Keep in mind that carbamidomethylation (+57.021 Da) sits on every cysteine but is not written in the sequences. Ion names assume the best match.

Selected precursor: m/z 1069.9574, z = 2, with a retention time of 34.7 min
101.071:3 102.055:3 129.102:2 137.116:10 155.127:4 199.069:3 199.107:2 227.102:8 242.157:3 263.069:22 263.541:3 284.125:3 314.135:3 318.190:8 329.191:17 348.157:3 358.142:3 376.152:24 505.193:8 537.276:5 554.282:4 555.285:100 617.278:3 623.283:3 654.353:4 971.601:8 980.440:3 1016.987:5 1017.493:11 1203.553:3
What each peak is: y_1 at 155.127, y_2 at 242.157, y_3 at 329.191, y_5 at 555.285, y_6 at 654.353, y_11 at 1203.553, b_2 at 263.069, b_3 at 376.152, b_4 at 505.193, y_1-H2O at 137.116, y_5-H2O at 537.276, b_2-CH4SO at 199.069, b_3-H2O at 358.142, a_3 at 348.157, internal-PE-CO at 199.107, internal-PE at 227.102, internal-PES at 314.135, immonium E at 102.055
Candidate peptides:
1) M[Oxidation]DIETNDTFSDEAVPESSK[Label:13C(6)15N(2)]	99%
PTMs: oxidation on M1 and a heavy SILAC label on K19
Chemical formula: C81[13C]6H135N19[15N]2O39S
Calculated monoisotopic mass: 2137.9089 Da
Mass error: -4.0 ppm
Explained intensity: 80%
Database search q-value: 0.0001
Protein: Nibrin (NBN, O60934)
Residues: 595-613
Organism: Homo sapiens
Precursor neutral mass: 2137.900 Da

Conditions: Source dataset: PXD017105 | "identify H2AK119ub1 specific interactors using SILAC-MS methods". Organism: Homo sapiens. The study seeks nuclear proteins that bind specifically to nucleosomes carrying H2A lysine 119 monoubiquitination. Immobilised unmodified H2A or H2AK119ub1 mononucleosomes were incubated with SILAC light or heavy 293T nuclear extracts, and the pull-downs were combined and analysed in forward and label-swapped reverse experiments, each in duplicate. Recorded for this sample: strain: HEK293T; material: nuclear extract pull-down; extract: mononucleosome pull-down, in-gel digest; bait: H2AK119ub1 mononucleosome and unmodified H2A mononucleosome mixed. Cleaved with trypsin. Instrument: Q Exactive; fragmentation: HCD.